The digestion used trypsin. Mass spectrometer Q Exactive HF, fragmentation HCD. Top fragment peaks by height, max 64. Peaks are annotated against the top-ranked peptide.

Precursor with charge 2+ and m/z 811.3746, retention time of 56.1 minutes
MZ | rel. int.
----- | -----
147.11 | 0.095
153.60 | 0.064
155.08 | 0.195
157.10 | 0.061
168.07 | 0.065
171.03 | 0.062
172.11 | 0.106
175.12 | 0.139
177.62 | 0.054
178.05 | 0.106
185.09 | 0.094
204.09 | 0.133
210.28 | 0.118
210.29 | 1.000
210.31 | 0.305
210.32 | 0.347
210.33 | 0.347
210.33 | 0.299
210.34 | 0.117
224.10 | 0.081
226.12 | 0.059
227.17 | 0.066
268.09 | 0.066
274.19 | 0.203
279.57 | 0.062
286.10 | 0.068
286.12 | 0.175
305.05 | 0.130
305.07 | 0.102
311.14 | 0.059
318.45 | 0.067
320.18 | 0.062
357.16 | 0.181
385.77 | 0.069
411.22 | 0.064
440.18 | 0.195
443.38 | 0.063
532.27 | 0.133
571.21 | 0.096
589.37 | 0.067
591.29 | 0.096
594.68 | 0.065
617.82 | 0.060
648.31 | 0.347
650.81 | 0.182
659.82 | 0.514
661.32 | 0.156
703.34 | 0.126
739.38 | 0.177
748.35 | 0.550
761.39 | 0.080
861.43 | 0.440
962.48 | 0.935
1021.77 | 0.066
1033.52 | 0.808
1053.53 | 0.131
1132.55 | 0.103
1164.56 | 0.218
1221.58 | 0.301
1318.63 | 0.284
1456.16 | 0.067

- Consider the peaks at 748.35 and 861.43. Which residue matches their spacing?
  Delta = 113.08; match: leucine or isoleucine (L/I) (residue mass 113.08).

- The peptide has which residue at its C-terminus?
  It is arginine (R).

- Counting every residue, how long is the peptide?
  Residue count: 15.

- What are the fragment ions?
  {"y1 +R": 175.12, "y2 +V": 274.19, "y4 +EE": 532.27, "y5 +E": 661.32, "y6 +S": 748.35, "y7 +L": 861.43, "y8 +T": 962.48, "y9 +A": 1033.52, "y10 +M": 1164.56, "y11 +G": 1221.58, "y12 +P": 1318.63, "y12++": 659.82, "y13++ +S": 703.34, "y12-H2O++": 650.81, "b3-H2O": 286.10, "b5-H2O": 440.18, "b6-H2O": 571.21, "internal PG": 155.08, "internal SP-CO": 157.10, "internal SP": 185.09, "internal PGM": 286.12, "internal PGMA": 357.16}

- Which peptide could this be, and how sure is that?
  - ESSPGMATLSEEEVR - 99%

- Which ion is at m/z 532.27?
  m/z 532.27 represents y4, namely the last 4 residues (EEVR), charge 1+.

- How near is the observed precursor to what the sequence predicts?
  Since the calculated m/z is 811.3723, the error works out to +2.8 ppm.